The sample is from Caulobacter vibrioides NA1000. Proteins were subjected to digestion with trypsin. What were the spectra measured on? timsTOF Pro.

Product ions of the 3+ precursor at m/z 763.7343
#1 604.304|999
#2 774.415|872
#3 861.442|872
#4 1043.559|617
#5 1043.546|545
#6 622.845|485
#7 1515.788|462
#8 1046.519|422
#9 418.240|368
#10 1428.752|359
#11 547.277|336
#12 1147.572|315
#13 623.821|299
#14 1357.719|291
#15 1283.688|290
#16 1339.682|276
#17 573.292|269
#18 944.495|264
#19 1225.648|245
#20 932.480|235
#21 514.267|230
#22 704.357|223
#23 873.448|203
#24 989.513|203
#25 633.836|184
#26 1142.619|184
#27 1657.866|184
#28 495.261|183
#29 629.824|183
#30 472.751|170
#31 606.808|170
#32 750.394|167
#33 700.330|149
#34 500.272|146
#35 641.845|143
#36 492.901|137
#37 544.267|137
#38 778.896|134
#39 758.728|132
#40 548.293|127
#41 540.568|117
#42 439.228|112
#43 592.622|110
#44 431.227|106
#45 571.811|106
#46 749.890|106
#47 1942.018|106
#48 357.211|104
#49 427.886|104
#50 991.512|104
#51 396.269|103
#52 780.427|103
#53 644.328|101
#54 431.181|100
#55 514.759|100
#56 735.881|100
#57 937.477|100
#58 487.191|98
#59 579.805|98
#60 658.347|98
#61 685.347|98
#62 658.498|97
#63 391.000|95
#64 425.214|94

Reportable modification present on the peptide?
No reportable modification.

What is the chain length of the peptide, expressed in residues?
Number of residues: 24.

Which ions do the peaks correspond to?
357.211: internal-KLD
418.240: y4
431.227: y9++
472.751: b9++
495.261: y11++
514.759: y12-H2O++
547.277: y5
571.811: b11++
604.304: y6
623.821: y14++
641.845: b13-H2O++
685.347: b6-H2O
735.881: y17-NH3++
749.890: b16-NH3++
750.394: b16-NH3++ isotope
774.415: y8
861.442: y9
873.448: b8
932.480: y10
944.495: b9
989.513: y11
1043.559: b10
1046.519: y12
1142.619: b11
1147.572: y13
1225.648: b12-H2O
1283.688: b13-NH3
1339.682: b14-H2O
1357.719: b14
1428.752: b15
1515.788: b16

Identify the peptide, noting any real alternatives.
MKLDNTVAAVVTGGASGLGEATAR (very high, 99%)

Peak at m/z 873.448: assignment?
The peak at m/z 873.448 is assigned to b8, which represents the first 8 residues (MKLDNTVA), charge 1+.

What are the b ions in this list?
b8, b9, b10, b11, b14, b15 and b16.

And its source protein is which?
3-hydroxyacyl CoA dehydrogenase (CCNA_00123, A0A0H3C4J0), residues 1 to 24.